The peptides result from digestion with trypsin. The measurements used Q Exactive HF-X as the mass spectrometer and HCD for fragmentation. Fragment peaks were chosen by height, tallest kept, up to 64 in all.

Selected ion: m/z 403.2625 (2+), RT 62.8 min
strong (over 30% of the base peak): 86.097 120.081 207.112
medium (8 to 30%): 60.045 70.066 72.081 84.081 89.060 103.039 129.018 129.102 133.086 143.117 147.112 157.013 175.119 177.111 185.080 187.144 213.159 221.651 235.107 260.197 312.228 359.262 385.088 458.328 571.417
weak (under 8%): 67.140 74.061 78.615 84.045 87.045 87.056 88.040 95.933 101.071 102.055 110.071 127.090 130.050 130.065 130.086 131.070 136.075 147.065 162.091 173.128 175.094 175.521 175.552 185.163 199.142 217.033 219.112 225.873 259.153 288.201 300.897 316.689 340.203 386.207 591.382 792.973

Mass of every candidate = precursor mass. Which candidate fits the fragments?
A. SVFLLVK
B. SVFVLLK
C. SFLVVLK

C, sequence SFLVVLK. b and y ions matched to peaks: 2 for A, 2 for B and 6 for C.

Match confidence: high, 99%
Labelled peaks: {"y1": 147.11, "y2": 260.20, "y3": 359.26, "y4": 458.33, "y5": 571.42, "b2": 235.11, "y1-H2O": 129.10, "y1-NH3": 130.09, "a1": 60.05, "a2": 207.11, "int LV-CO": 185.16, "int VV": 199.14, "int LV": 213.16, "int LVV": 312.23, "imm(V)": 72.08, "imm(K-NH3)": 84.08, "imm(L/I)": 86.10, "imm(F)": 120.08}